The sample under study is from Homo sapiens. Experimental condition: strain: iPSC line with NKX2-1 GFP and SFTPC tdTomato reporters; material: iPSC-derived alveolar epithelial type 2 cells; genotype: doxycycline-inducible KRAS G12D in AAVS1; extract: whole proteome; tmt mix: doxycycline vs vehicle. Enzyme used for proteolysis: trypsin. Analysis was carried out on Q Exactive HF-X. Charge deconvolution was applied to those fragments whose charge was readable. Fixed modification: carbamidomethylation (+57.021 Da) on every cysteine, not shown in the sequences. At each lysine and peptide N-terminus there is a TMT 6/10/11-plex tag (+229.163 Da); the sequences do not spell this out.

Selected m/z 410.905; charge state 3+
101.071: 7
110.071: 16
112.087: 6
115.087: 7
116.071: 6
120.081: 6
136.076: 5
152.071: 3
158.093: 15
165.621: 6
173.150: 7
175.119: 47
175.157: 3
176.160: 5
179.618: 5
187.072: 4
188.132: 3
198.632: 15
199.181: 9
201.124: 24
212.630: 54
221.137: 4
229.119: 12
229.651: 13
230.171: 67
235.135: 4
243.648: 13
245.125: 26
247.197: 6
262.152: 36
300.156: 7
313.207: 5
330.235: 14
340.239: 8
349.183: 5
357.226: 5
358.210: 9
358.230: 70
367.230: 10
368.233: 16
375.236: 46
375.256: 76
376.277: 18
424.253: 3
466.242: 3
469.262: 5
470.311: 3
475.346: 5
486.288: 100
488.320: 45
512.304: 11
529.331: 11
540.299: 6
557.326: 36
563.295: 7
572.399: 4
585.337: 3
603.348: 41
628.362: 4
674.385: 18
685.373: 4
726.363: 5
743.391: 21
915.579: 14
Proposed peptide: QQAADLISR (confidence 99%)
PTMs: only the fixed ones | Elemental formula: C49[13C]4H92N15[15N]O17 | Share of listed intensity explained: 65% | Bonds covered: 8 of 8 | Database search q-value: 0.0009 | Source protein: Splicing factor 3B subunit 1 (SF3B1, O75533) | Protein positions: 949-957 | Residues the ladder does not order: none
Peak identities:
imm. Q	101.071
imm. R-17	112.087
y1-17	158.093
y1	175.119
int(AD)	187.072
int(IS)	201.124
int(DL)	229.119
tag ion	230.171
y2-17	245.125
y2	262.152
int(ADL)	300.156
a1	330.235
y3-18	357.226
y3-17	358.210
b1	358.230
y3	375.236
b2-17	469.262
y4-18	470.311
b2	486.288
y4	488.320
a3	529.331
b3-17	540.299
b3	557.326
y5-18	585.337
y5	603.348
b4	628.362
y6	674.385
b5-17	726.363
b5	743.391